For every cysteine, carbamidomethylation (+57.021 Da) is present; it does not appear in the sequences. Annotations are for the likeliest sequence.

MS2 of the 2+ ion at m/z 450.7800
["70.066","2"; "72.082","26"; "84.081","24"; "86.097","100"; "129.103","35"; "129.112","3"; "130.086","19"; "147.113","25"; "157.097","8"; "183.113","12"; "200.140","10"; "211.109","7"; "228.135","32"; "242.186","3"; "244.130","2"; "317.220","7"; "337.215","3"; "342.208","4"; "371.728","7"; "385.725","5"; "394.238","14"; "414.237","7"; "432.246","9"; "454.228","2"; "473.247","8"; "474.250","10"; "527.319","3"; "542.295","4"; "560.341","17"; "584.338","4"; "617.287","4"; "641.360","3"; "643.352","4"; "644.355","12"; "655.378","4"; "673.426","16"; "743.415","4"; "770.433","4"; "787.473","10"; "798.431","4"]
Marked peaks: 147.11 (y1) | 317.22 (y3) | 432.25 (y4) | 560.34 (y5) | 673.43 (y6) | 337.22 (y6 2+) | 787.47 (y7) | 394.24 (y7 2+) | 228.14 (b2) | 584.34 (b5) | 655.38 (b6) | 129.10 (y1-H2O) | 130.09 (y1-NH3) | 414.24 (y4-H2O) | 385.73 (y7-NH3 2+) | 211.11 (b2-NH3) | 200.14 (a2) | 242.19 (internal-IK) | 244.13 (internal-KD) | 72.08 (immonium V) | 84.08 (immonium K-NH3) | 86.10 (immonium L/I)
Peptide call: LNIKDAVK (confidence 0.99)
Modified residues: none | Calculated monoisotopic mass: 899.5440 Da | Error: +1.6 ppm | Share of listed intensity explained: 80% | Cleavages seen: 7 of 7 | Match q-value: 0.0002 | Protein's organism: Anaerostipes caccae | Precursor neutral mass: 899.545 Da

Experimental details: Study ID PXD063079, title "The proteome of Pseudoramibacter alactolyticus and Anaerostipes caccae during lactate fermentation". Organisms in this study: Anaerostipes caccae and Pseudoramibacter alactolyticus. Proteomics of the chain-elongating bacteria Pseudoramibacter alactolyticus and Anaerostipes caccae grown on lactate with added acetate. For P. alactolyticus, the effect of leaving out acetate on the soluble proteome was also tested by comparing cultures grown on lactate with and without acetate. Recorded for this sample: material: cells; time: mid-exponential phase. enzyme=trypsin. The mass spectrometer used was Q Exactive, with HCD as the fragmentation method.